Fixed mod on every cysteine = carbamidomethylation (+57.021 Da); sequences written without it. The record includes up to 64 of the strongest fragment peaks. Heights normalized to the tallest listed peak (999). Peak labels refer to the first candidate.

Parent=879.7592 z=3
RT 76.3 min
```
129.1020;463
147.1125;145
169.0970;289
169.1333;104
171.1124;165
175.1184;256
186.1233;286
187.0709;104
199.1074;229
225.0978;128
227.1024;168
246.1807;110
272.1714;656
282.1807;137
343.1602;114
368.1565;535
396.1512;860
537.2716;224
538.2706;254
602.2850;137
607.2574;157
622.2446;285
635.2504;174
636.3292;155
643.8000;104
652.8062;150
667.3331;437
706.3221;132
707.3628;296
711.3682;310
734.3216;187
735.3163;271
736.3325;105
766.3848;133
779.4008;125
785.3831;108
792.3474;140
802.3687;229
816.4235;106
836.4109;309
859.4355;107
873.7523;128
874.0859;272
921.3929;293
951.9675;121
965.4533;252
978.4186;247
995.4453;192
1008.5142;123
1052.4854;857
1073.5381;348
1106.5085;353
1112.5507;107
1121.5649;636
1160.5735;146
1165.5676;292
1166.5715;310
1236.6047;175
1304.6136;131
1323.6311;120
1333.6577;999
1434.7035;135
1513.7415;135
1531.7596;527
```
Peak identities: 175.1184 = y1 +R | 636.3292 = y6 | 707.3628 = y7 +A | 836.4109 = y8 +E | 965.4533 = y9 +E | 1052.4854 = y10 +S | 1165.5676 = y11 +L | 1236.6047 = y12 +A | 1333.6577 = y13 +P | 667.3331 = y13²⁺ | 1434.7035 = y14 +T | 1531.7596 = y15 +P | 766.3848 = y15²⁺ | 951.9675 = y19²⁺ | 1008.5142 = y20²⁺ +I | 1121.5649 = y22²⁺ +PE | 396.1512 = b3 +(ac)-TDH | 622.2446 = b5 +PE | 792.3474 = b7 +IG | 921.3929 = b8 +E | 978.4186 = b9 +G | 1106.5085 = b10 +K | 602.2850 = b11²⁺ +P | 1304.6136 = b12 +T | 652.8062 = b12²⁺ | 1513.7415 = y15-H2O | 1112.5507 = y22-H2O²⁺ | 643.8000 = b12-H2O²⁺ | 368.1565 = a3 | 873.7523 = p-H2O³⁺ | 874.0859 = p-NH3³⁺ | 169.0970 = int PA | 171.1124 = int IG | 186.1233 = int GK | 187.0709 = int GE | 199.1074 = int PT | 227.1024 = int PE | 282.1807 = int PAL | 1166.5715 = y11 isotope
Matches: {"(ac)-TDHPEIGEGKPTPALSEEASSSSIR": "fairly confident"}
Modifications: acetylation on the N-terminus
Formula: C110H177N31O44
Calculated monoisotopic mass: 2636.2566 Da
Bonds covered: 17 of 24
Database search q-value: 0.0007
Protein: MICOS complex subunit MIC60 (IMMT, Q16891)
Measured neutral mass: 2636.256 Da

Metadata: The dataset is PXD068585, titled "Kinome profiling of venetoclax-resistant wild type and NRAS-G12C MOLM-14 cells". Source organism: Homo sapiens. Conditions of this sample: strain: MOLM-14; material: cells; genotype: NRAS G12C; extract: multiplexed kinase inhibitor bead enrichment. The proteins underwent trypsin digestion. Peptides were fragmented with HCD and the spectra were recorded on Q Exactive HF.